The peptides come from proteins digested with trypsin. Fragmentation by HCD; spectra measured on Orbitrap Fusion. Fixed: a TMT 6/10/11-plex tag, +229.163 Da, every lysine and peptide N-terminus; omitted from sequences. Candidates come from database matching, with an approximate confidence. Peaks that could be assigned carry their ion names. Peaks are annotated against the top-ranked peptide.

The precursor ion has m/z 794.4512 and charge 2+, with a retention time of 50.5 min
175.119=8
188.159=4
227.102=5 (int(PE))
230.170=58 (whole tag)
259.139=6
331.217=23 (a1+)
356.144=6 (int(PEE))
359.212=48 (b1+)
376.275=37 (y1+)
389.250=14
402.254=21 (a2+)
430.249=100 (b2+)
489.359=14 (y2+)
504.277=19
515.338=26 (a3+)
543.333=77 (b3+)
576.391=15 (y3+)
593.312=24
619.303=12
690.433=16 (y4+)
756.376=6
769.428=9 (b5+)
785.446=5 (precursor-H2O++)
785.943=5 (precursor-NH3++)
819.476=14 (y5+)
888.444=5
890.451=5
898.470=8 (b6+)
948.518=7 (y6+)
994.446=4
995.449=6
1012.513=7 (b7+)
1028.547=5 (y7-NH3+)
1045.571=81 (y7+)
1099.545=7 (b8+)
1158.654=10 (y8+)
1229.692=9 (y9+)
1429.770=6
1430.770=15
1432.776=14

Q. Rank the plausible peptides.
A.
1. EALPEENSLK, 99%
Probably mixed in: TFDYPDDDITR, charge 2, m/z 793.88; its peaks: y1+ 175.12, y3+ 389.25, y4+ 504.28, b3+ 593.31, y5+ 619.30, b4+ 756.38, y8+ 994.45